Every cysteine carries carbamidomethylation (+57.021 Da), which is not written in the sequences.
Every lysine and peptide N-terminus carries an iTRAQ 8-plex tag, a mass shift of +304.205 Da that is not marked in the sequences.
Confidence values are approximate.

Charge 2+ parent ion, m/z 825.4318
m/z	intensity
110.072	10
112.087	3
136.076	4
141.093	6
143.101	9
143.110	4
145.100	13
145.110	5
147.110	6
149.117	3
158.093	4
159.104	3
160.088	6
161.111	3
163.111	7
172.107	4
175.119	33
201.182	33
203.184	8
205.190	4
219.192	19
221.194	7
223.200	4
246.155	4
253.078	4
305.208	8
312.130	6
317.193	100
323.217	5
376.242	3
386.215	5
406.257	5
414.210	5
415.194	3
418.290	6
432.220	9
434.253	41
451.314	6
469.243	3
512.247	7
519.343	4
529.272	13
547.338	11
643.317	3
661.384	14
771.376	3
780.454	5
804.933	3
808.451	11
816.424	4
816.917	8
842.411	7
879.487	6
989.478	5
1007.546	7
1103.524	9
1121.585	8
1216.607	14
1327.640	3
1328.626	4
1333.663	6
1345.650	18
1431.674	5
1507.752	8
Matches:
* ELNFAQNPN[Deamidated]AAR | 0.99
Elemental formula: C64[13C]7H112N21[15N]O23
Calculated mass: 1648.8476 Da
Mass error: +0.9 ppm
Order not fixed by the main ion series: none
Peak assignments: 112.087 -> imm. R-NH3; 158.093 -> y1-NH3+; 175.119 -> y1+; 246.155 -> y2+; 317.193 -> y3+; 406.257 -> a1+; 414.210 -> y4-H2O+; 415.194 -> y4-NH3+; 432.220 -> y4+; 434.253 -> b1+; 512.247 -> y5-NH3+; 519.343 -> a2+; 529.272 -> y5+; 547.338 -> b2+; 643.317 -> y6+; 661.384 -> b3+; 771.376 -> y7+; 780.454 -> a4+; 808.451 -> b4+; 816.424 -> precursor-H2O++; 816.917 -> precursor-NH3++; 842.411 -> y8+; 879.487 -> b5+; 989.478 -> y9+; 1007.546 -> b6+; 1103.524 -> y10+; 1121.585 -> b7+; 1216.607 -> y11+; 1333.663 -> b9+

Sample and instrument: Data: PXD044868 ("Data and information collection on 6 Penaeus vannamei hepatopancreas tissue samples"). Sample species: Penaeus vannamei. Conditions of this sample: material: hepatopancreas; treatment: white spot syndrome virus infection; time: 12 h post infection. The digestion used trypsin. Instrument: Q Exactive HF.